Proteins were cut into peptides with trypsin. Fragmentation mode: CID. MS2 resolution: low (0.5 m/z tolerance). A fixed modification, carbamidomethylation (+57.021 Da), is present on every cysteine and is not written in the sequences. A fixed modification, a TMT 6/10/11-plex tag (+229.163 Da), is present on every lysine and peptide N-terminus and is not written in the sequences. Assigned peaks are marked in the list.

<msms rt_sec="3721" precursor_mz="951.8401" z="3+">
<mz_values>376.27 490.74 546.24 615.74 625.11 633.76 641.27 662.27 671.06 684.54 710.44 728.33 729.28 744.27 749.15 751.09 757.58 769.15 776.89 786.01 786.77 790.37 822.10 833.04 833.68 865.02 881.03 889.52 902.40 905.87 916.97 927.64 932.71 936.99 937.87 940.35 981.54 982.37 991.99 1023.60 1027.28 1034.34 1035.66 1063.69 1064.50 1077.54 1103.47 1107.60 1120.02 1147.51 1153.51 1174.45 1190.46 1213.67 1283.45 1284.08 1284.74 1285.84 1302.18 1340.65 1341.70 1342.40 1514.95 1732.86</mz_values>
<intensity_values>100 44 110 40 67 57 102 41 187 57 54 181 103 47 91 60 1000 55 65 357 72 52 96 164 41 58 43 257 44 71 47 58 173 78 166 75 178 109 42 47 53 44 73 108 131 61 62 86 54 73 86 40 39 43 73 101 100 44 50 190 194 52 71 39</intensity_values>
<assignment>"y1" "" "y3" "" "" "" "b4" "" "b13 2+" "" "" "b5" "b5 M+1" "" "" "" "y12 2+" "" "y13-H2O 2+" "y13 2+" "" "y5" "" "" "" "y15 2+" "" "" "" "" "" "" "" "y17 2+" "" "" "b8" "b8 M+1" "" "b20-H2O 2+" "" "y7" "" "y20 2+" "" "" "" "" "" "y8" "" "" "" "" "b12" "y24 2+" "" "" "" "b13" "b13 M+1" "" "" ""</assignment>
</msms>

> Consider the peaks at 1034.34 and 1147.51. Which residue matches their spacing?
Here the gap is 113.17, a match for leucine or isoleucine (L/I) with its residue mass of 113.08.

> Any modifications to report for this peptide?
No, none to report.

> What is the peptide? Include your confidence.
{"GIQLSPGVGSSAGPPGDLEDDEGLK": "near certain, 99%"}